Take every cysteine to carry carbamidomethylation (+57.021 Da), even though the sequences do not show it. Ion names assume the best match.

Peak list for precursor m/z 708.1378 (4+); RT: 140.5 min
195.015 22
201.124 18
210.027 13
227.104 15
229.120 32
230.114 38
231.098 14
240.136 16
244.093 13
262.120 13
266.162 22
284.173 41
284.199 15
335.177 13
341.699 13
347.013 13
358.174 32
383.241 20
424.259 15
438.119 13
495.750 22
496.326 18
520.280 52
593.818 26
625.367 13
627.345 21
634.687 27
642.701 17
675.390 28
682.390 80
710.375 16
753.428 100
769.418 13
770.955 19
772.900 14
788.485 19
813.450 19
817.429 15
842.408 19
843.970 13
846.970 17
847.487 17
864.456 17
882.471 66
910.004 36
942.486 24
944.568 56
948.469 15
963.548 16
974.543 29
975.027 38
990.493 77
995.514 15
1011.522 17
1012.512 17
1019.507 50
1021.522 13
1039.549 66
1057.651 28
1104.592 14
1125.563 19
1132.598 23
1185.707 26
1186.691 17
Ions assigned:
- 284.17: y2 +HK
- 383.24: y3 +V
- 496.33: y4 +I
- 625.37: y5 +E
- 682.39: y6 +G
- 341.70: y6++
- 753.43: y7 +A
- 882.47: y8 +E
- 1011.52: y9 +E
- 1125.56: y10 +N
- 284.20: b3 +ALV
- 910.00: b17++
- 974.54: b18++ +E
- 266.16: y2-H2O
- 864.46: y8-H2O
- 424.26: b5-H2O
- 770.96: b15-NH3++
Hits:
1. ALVSALKKYPALNTSFNEEAGEIVHK, probability 0.90
Molecular formula: C128H205N33O39 | Theoretical neutral mass: 2828.5072 Da | Mass error: +5.2 ppm | Intensity explained: 33% | Protein: Dihydrolipoyllysine-residue acetyltransferase component of pyruvate dehydrogenase complex (pdhC, Q59821) | Location: 264-289 | Taxon: Staphylococcus aureus | Stretches of unproven order: A1-V3, S4-F16, H25-K26

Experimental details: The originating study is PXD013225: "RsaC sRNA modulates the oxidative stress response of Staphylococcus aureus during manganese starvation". Source organism: Staphylococcus aureus. Experimental condition: material: cytoplasmic proteins; method: label-free nanoLC-MS/MS. The proteins underwent trypsin digestion.